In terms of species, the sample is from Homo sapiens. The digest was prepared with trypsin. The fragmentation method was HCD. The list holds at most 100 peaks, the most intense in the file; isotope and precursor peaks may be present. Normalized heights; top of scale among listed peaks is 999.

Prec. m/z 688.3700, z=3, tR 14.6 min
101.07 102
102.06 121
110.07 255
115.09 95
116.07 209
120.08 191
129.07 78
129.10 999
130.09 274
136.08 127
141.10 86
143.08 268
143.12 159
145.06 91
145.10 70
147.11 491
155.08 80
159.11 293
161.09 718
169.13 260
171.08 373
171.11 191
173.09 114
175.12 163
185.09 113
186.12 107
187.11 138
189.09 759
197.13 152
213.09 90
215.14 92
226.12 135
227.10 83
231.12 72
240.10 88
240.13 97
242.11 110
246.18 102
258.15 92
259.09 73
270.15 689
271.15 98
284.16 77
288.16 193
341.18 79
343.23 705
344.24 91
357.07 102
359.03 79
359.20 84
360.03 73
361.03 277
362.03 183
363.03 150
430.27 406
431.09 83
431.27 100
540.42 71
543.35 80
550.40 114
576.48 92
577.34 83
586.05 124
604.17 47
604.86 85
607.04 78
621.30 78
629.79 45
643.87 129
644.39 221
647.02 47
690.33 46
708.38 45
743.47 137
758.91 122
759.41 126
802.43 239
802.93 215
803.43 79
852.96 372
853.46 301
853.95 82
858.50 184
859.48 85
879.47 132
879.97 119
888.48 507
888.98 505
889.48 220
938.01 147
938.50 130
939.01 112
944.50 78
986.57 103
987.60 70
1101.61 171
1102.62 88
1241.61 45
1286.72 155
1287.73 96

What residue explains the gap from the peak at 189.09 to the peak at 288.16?
A gap of 99.07 fits valine (V), residue mass 99.07.

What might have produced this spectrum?
TSVATSTEGKDKDVTLSPVK 99%

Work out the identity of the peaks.
147.11 y1, 246.18 y2, 343.23 y3, 430.27 y4, 543.35 y5, 644.39 y6, 743.47 y7, 858.50 y8, 1101.61 y10, 1286.72 y12, 643.87 y12++, 708.38 y13++, 758.91 y14++, 802.43 y15++, 852.96 y16++, 888.48 y17++, 938.01 y18++, 189.09 b2, 288.16 b3, 359.20 b4, 129.10 y1-H2O, 130.09 y1-NH3, 879.47 y17-H2O++, 171.08 b2-H2O, 270.15 b3-H2O, 341.18 b4-H2O, 161.09 a2, 143.12 int VA-CO, 145.10 int AT-CO, 155.08 int AT-H2O, 159.11 int SV-CO, 169.13 int PV-CO, 171.11 int VA, 173.09 int AT, 185.09 int SP, 186.12 int GK, 187.11 int SV, 197.13 int PV, 215.14 int TL, 240.13 int SVA-H2O, 258.15 int SVA, 284.16 int SPV, 102.06 immonium E, 271.15 b3-H2O 13C, 344.24 y3 13C, 431.27 y4 13C, 802.93 y15++ 13C, 803.43 y15++ 13C2, 853.46 y16++ 13C, 879.97 y17-H2O++ 13C, 888.98 y17++ 13C, 889.48 y17++ 13C2, 938.50 y18++ 13C, 939.01 y18++ 13C2, 1102.62 y10 13C, 1287.73 y12 13C

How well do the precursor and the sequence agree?
Calculated m/z 688.3671 implies an error of +4.3 ppm.

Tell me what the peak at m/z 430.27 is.
Peak at m/z 430.27, assigned y4: the last 4 residues (SPVK), charge 1+.

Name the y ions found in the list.
y1, y2, y3, y4, y5, y6, y7, y8, y10, y12, y13, y14, y15, y16, y17 and y18.